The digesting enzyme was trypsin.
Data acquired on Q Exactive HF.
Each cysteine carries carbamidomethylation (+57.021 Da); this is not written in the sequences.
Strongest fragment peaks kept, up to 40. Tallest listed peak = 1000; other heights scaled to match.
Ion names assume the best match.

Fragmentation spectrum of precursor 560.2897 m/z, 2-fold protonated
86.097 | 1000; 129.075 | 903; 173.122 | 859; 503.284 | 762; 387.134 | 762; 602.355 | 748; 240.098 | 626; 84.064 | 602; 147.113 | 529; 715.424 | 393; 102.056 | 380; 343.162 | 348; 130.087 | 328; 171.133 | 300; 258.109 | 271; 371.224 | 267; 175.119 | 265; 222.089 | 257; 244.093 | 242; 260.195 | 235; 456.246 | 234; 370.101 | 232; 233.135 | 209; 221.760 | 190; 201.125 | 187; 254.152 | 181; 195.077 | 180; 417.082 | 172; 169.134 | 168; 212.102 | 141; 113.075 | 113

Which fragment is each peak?
immonium L/I: 86.097
a1: 102.056
y1-NH3: 130.087
y1: 147.113
b2-H2O: 240.098
internal DQ: 244.093
b2: 258.109
y2: 260.195
internal VDQ: 343.162
y3-NH3: 371.224
b3-H2O: 387.134
internal IVDQ: 456.246
y4: 503.284
y5: 602.355
y6: 715.424

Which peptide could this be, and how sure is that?
EQM[Oxidation]IVDQIK, 99%